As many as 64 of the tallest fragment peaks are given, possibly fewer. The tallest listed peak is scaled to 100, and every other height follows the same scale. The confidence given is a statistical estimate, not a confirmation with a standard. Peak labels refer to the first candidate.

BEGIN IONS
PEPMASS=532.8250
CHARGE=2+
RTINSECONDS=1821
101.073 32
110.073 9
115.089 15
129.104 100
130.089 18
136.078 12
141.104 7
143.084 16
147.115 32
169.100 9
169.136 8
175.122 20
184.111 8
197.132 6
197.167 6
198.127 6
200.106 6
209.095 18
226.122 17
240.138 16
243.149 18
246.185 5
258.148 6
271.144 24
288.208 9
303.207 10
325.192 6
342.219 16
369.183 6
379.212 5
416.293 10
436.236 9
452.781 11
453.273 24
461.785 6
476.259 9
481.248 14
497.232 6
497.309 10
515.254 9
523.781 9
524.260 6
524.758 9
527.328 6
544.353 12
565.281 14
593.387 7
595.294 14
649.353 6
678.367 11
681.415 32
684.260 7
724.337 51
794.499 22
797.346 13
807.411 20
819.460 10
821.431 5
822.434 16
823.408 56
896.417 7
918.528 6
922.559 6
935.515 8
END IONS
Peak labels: 147.115 = y1+ +K; 246.185 = y2+ +V; 303.207 = y3+ +G; 416.293 = y4+ +L; 544.353 = y5+ +Q; 681.415 = y6+ +H; 794.499 = y7+ +L; 922.559 = y8+ +Q; 461.785 = y8++; 143.084 = b2+ +AA; 271.144 = b3+ +Q; 649.353 = b6+ +LHQ; 819.460 = b8+ +LG; 918.528 = b9+ +V; 129.104 = y1-H2O+; 130.089 = y1-NH3+; 527.328 = y5-NH3+; 453.273 = y8-NH3++; 115.089 = a2+; 243.149 = a3+; 379.212 = QLH internal; 436.236 = HQLG internal; 101.073 = immonium Q; 110.073 = immonium H
Top candidate: AAQLHQLGVK
Certainty: very likely, 90%
Chemical formula: C47H81N15O13 | Theoretical neutral mass: 1063.6138 Da | Explained intensity: 47% | Precursor neutral mass: 1063.635 Da

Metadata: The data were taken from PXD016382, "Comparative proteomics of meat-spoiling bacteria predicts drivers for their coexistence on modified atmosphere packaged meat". Recorded for this sample: material: bacterial cells; medium: meat simulation medium; time: exponential growth phase. Protease for the digest: trypsin. Fragmentation: HCD; instrument: Q Exactive HF-X.